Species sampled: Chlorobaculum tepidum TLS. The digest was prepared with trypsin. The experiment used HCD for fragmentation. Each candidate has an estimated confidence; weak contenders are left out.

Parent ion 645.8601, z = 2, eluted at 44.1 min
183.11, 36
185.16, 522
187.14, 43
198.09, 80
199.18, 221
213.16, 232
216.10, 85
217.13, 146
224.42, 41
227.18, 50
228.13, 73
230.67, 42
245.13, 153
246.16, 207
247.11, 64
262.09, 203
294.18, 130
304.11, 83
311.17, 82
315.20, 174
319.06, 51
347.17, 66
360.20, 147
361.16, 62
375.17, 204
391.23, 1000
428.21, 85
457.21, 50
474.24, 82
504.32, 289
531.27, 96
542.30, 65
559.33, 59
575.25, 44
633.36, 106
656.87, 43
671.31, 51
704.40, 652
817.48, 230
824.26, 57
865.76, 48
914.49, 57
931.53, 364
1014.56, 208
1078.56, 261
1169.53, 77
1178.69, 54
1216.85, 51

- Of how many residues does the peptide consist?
  11 amino acid residues.

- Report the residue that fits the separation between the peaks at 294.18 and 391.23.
  Difference 97.05, in line with proline (P) (residue mass 97.05).

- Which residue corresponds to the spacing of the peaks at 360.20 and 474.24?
  The interval measures 114.04 and matches asparagine (N), residue mass 114.04.

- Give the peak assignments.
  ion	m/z
y2	294.18
y3	391.23
y4	504.32
y5	633.36
y6	704.40
y7	817.48
y8	931.53
y9	1078.56
b2	213.16
b3	360.20
b4	474.24
y8-NH3	914.49
y9-CH4SO	1014.56
y9-NH3++	531.27
b4-NH3	457.21
a2	185.16
PF-CO internal	217.13
NI internal	228.13
PF internal	245.13
VM[+15.9949] internal	247.11
M[+15.9949]N internal	262.09
VM[+15.9949]N internal	361.16
M[+15.9949]NI internal	375.17
NIAE internal	428.21

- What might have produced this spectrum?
  LVM[+15.9949]NIAELPFK
Assignment confidence: 99%

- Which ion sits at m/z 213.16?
  You are looking at b2 at m/z 213.16, which corresponds to the first 2 residues (LV), charge 1+.

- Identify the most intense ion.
  m/z 391.23 represents y3, namely the last 3 residues (PFK), charge 1+.

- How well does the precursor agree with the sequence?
  The calculated value is m/z 645.8599, and the resulting error is +0.2 ppm.

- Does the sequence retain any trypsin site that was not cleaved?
  None.